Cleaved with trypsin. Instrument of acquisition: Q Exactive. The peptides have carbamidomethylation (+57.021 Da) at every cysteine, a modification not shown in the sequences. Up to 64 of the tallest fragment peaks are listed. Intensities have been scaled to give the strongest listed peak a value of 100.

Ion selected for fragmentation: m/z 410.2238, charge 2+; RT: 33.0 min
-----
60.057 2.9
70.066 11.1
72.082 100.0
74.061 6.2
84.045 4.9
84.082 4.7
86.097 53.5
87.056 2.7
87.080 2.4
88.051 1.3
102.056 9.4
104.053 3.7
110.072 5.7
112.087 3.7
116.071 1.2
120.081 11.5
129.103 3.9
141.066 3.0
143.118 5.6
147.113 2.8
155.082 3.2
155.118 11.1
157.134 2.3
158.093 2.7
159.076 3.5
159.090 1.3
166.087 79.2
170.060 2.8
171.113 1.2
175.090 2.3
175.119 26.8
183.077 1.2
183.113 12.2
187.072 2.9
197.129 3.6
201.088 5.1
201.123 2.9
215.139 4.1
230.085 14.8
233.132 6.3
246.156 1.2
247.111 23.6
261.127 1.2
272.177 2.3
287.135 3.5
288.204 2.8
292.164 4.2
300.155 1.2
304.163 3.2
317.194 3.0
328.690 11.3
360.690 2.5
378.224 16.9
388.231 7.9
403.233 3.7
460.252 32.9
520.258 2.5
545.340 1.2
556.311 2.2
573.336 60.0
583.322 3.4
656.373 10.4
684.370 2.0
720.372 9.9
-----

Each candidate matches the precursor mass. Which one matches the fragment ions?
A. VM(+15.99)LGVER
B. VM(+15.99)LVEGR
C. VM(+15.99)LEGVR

Pick A, VM(+15.99)LGVER. b and y ions that find a matching peak: 8 for A, 6 for B and 6 for C.

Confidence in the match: 0.99
What each peak is:
- 72.082: Imm-V
- 84.045: Imm-E-H2O
- 86.097: Imm-L/I
- 102.056: Imm-E
- 104.053: Imm-M
- 112.087: Imm-R-NH3
- 143.118: int. LG-CO
- 158.093: y1-NH3
- 171.113: int. LG
- 175.119: y1
- 183.113: b2-CH4SO
- 233.132: int. M(+15.99)L-CO
- 247.111: b2
- 261.127: int. M(+15.99)L
- 287.135: y2-NH3
- 304.163: y2
- 328.690: y6-CH4SO^2
- 360.690: y6^2
- 378.224: precursor-CH4SO^2
- 403.233: y3
- 460.252: y4
- 556.311: y5-NH3
- 573.336: y5
- 656.373: y6-CH4SO
- 720.372: y6